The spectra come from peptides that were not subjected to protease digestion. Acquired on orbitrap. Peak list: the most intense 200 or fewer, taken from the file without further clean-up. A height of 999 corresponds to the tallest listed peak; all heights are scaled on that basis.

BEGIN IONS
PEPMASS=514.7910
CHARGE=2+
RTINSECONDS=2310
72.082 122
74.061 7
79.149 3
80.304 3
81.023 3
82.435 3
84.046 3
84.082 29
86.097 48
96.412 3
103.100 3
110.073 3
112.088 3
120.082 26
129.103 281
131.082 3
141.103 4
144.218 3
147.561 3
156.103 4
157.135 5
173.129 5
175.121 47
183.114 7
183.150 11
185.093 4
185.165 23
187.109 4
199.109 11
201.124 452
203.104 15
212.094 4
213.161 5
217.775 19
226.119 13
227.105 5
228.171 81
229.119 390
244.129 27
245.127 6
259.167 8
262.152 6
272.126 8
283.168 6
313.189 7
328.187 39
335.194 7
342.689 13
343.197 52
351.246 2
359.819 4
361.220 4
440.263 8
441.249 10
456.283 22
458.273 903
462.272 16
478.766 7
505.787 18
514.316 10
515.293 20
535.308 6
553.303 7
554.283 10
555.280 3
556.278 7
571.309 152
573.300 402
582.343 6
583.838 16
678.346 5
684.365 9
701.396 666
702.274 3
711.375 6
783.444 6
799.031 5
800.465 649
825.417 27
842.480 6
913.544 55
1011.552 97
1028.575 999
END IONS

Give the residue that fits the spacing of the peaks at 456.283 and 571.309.
The spacing of 115.026 matches aspartate (D), whose residue mass is 115.027.

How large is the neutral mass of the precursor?
1027.567 Da [(m/z − 1.00728) × 2].

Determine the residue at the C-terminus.
Residue: arginine (R).

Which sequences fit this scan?
DIVKDPVSR, probability 99%

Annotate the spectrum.
175.12: y1; 262.15: y2; 361.22: y3; 458.27: y4; 573.30: y5; 701.40: y6; 800.47: y7; 913.54: y8; 229.12: b2; 328.19: b3; 456.28: b4; 571.31: b5; 245.13: y2-NH3; 440.26: y4-H2O; 441.25: y4-NH3; 556.28: y5-NH3; 684.37: y6-NH3; 342.69: y6-NH3++; 783.44: y7-NH3; 553.30: b5-H2O; 554.28: b5-NH3; 201.12: a2; 505.79: precursor-H2O++; 1028.58: precursor; 185.17: internal-IV-CO; 187.11: internal-VS; 213.16: internal-IV; 228.17: internal-VK; 244.13: internal-KD; 343.20: internal-VKD; 72.08: Imm-V; 84.08: Imm-K-NH3; 86.10: Imm-L/I; 112.09: Imm-R-NH3

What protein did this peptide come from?
Casein kinase II subunit alpha (CSNK2A1, P68400), residues 99 to 107 (not unique: other genes encoding it, 1).